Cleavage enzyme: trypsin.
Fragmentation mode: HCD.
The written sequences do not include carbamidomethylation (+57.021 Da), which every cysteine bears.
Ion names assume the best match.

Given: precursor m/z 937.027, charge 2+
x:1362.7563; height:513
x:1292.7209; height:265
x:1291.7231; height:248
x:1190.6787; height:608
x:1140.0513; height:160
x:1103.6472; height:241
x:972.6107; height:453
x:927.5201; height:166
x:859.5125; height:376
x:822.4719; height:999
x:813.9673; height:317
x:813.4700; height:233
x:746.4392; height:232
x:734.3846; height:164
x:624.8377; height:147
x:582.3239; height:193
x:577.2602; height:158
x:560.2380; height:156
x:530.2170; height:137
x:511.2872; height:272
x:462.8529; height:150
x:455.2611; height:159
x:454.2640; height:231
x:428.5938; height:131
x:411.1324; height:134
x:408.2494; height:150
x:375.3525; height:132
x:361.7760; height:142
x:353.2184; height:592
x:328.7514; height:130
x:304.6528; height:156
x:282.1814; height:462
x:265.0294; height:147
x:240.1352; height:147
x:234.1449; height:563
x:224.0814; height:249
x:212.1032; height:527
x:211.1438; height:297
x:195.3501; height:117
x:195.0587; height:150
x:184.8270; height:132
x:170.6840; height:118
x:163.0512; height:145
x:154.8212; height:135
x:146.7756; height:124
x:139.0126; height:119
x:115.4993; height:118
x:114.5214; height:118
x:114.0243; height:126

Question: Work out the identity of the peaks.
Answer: 234.1449 = y2 +SK, 746.4392 = y7, 972.6107 = y9 +LI, 1103.6472 = y10 +M, 1190.6787 = y11 +S, 1291.7231 = y12 +T, 1362.7563 = y13 +A, 822.4719 = y16++ +PLA, 511.2872 = b5, 582.3239 = b6 +A, 813.4700 = y16-H2O++, 813.9673 = y16-NH3++, 212.1032 = b2-H2O, 211.1438 = int(PL), 282.1814 = int(PLA), 353.2184 = int(PLAA), 454.2640 = int(PLAAT), 1292.7209 = y12 M+1

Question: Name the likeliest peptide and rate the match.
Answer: [+43.0058]-SVPLAATSMLITQGLISK
Posterior probability: 99%
Could also be: none

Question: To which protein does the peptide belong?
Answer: OCIA domain-containing protein 1 (OCIAD1, Q9NX40), residues 47 to 64.

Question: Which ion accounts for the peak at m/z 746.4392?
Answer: m/z 746.4392: y7, the last 7 residues (TQGLISK), charge 1+.

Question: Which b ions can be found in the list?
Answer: b5 and b6.

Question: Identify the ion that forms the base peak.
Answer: m/z 822.4719 is identified as y16++, representing the last 16 residues (PLAATSMLITQGLISK), charge 2+.